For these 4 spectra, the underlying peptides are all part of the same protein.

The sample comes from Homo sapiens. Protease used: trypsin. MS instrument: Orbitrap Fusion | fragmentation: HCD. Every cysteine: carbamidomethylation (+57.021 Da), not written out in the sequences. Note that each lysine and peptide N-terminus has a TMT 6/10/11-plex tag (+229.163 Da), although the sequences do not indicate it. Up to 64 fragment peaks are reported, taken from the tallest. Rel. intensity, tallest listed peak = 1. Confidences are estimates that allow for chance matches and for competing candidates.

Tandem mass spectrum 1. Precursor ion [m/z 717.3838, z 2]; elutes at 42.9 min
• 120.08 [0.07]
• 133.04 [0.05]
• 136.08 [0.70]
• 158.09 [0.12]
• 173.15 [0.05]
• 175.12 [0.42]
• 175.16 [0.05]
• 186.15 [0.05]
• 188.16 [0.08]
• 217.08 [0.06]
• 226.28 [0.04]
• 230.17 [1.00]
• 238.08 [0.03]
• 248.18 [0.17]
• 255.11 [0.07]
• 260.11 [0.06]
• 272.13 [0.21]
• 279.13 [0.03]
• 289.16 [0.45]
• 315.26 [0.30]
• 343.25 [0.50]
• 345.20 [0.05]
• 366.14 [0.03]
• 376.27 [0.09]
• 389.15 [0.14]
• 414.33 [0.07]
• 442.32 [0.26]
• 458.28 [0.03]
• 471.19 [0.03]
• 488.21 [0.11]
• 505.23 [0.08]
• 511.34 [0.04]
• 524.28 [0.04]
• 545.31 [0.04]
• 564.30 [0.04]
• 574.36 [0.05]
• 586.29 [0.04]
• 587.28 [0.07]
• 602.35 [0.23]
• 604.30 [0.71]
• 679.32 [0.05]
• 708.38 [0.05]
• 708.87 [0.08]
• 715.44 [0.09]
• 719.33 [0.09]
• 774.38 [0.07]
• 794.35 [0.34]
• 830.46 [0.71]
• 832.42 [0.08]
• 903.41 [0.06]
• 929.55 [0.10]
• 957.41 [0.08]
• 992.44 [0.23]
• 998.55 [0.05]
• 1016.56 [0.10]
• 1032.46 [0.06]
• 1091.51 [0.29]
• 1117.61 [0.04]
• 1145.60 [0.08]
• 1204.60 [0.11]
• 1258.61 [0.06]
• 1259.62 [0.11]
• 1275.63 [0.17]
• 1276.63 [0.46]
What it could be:
* LVCLDVSENR [99%]
Peak annotations: y1 = 175.12 | y2 = 289.16 | y4 = 505.23 | y5 = 604.30 | y6 = 719.33 | y8 = 992.44 | y9 = 1091.51 | b1 = 343.25 | b2 = 442.32 | b3 = 602.35 | b4 = 715.44 | b5 = 830.46 | b7 = 1016.56 | b8 = 1145.60 | y1-NH3 = 158.09 | y2-NH3 = 272.13 | y4-NH3 = 488.21 | y5-H2O = 586.29 | y5-NH3 = 587.28 | b7-H2O = 998.55 | a1 = 315.26 | a2 = 414.33 | a3 = 574.36 | a8 = 1117.61 | precursor-H2O(2+) = 708.38 | precursor-NH3(2+) = 708.87 | int SE = 217.08 | int VC = 260.11 | int CLD = 389.15 | Imm-C(cam) = 133.04 | tag ion = 230.17

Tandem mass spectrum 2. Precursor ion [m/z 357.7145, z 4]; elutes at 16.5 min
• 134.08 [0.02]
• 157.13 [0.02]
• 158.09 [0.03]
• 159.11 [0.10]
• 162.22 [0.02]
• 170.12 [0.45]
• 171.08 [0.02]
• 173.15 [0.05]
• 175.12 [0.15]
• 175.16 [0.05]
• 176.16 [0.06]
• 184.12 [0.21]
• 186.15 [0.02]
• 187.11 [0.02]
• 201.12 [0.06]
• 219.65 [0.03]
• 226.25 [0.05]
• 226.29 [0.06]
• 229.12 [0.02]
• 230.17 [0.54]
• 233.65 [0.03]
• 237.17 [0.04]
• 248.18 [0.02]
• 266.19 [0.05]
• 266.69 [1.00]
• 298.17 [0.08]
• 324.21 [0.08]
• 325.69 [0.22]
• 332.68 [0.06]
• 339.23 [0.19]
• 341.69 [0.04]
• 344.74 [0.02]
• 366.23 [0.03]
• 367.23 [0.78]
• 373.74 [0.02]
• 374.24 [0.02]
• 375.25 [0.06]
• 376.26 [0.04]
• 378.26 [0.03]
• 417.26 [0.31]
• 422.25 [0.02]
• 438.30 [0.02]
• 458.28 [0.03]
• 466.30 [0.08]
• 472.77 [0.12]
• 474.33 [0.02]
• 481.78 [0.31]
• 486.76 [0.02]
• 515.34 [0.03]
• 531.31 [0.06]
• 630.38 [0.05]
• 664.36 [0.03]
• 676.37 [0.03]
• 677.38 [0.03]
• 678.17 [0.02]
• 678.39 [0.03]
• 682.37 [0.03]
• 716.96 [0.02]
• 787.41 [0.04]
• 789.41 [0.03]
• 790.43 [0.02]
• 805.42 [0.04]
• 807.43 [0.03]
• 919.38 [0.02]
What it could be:
* HVESVDKR [99%]
Peak annotations: y1 = 175.12 | y2(2+) = 266.69 | y3(2+) = 324.21 | y4(2+) = 373.74 | y5(2+) = 417.26 | y6(2+) = 481.78 | y7(2+) = 531.31 | b1 = 367.23 | b1(2+) = 184.12 | b2 = 466.30 | b2(2+) = 233.65 | b3(2+) = 298.17 | b4 = 682.37 | b4(2+) = 341.69 | y1-NH3 = 158.09 | y3-NH3 = 630.38 | y6-H2O(2+) = 472.77 | b4-H2O = 664.36 | b4-H2O(2+) = 332.68 | a1 = 339.23 | a2 = 438.30 | int SV-CO = 159.11 | int SV = 187.11 | int VE-CO = 201.12 | int VE = 229.12 | tag ion = 230.17

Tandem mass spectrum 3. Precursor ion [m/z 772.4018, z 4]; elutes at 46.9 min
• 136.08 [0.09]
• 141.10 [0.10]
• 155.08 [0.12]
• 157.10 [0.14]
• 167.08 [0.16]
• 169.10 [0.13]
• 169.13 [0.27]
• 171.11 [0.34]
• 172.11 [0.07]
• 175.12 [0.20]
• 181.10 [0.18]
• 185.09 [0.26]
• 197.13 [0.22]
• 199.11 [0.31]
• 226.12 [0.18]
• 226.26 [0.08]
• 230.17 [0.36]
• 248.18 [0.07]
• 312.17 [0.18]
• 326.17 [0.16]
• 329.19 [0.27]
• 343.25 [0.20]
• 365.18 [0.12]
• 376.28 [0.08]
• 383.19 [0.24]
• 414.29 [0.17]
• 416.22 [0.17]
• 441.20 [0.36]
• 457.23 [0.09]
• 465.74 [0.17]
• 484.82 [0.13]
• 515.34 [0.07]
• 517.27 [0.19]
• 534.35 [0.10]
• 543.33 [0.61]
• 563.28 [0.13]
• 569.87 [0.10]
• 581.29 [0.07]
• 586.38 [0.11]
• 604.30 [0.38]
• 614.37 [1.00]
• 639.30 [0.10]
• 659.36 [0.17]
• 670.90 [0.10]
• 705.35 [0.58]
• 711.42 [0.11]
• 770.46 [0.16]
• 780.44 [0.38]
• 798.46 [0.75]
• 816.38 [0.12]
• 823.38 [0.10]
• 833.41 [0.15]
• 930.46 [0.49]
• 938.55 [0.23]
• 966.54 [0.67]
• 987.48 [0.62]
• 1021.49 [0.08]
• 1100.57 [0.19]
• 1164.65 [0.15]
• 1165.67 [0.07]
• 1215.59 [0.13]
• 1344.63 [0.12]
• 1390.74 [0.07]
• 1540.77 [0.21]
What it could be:
* LAEAPSPAPTPSPTPVEDLGPQTSTSPGR [99%]
Peak annotations: y1 = 175.12 | y3 = 329.19 | y4 = 416.22 | y5 = 517.27 | y6 = 604.30 | y7 = 705.35 | y8 = 833.41 | y9 = 930.46 | y9(2+) = 465.74 | y10 = 987.48 | y11 = 1100.57 | y12 = 1215.59 | y13 = 1344.63 | y15 = 1540.77 | b1 = 343.25 | b2 = 414.29 | b3 = 543.33 | b4 = 614.37 | b5 = 711.42 | b6 = 798.46 | b8 = 966.54 | b10 = 1164.65 | y3-NH3 = 312.17 | y8-NH3 = 816.38 | y9-NH3(2+) = 457.23 | b6-H2O = 780.44 | a3 = 515.34 | a4 = 586.38 | a6 = 770.46 | a8 = 938.55 | int AP-CO = 141.10 | int GP = 155.08 | int PS-CO = 157.10 | int PS-H2O = 167.08 | int AP = 169.10 | int PV-CO = 169.13 | int LG = 171.11 | int PT-H2O = 181.10 | int PS = 185.09 | int PV = 197.13 | int PT = 199.11 | int PQ = 226.12 | int PVE = 326.17 | int PTPS = 383.19 | int PVED = 441.20 | int PTPSPT = 581.29 | int PTPVED = 639.30 | tag ion = 230.17

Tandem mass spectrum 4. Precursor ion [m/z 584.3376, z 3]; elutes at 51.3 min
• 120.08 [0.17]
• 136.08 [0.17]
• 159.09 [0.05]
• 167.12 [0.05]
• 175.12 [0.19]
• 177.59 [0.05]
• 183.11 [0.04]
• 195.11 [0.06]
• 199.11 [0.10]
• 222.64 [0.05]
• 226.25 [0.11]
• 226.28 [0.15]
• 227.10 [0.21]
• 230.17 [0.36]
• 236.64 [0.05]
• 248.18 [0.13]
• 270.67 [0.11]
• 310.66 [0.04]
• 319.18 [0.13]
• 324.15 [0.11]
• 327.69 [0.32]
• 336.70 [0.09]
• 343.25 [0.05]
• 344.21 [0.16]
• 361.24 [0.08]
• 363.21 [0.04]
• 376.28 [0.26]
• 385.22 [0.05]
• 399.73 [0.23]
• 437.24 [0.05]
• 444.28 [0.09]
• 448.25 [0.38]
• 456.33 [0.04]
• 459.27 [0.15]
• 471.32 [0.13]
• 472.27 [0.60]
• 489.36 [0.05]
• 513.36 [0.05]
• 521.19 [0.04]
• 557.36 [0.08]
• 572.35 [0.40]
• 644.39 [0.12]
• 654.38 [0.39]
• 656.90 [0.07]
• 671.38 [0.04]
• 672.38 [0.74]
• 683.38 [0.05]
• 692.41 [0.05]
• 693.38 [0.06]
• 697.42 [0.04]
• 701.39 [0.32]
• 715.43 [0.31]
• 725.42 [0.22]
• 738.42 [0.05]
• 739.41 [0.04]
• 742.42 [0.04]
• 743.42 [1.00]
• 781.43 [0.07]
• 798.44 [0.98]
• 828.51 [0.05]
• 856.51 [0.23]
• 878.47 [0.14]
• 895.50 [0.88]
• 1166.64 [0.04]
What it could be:
* NQLSALPPELGNLR [99%]
Peak annotations: y1 = 175.12 | y4 = 459.27 | y5 = 572.35 | y6 = 701.39 | y7 = 798.44 | y7(2+) = 399.73 | y8 = 895.50 | y8(2+) = 448.25 | y11 = 1166.64 | b1 = 344.21 | b2 = 472.27 | b4 = 672.38 | b5 = 743.42 | b6 = 856.51 | y3-NH3 = 385.22 | y6-H2O = 683.38 | y8-NH3 = 878.47 | b4-H2O = 654.38 | b5-H2O = 725.42 | a2 = 444.28 | a3 = 557.36 | a4 = 644.39 | a5 = 715.43 | a6 = 828.51 | int PP-CO = 167.12 | int PP = 195.11 | int PE-CO = 199.11 | int PE = 227.10 | int PPE = 324.15 | int LPPE = 437.24 | tag ion = 230.17

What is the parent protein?
Protein scribble homolog (SCRIB, Q14160).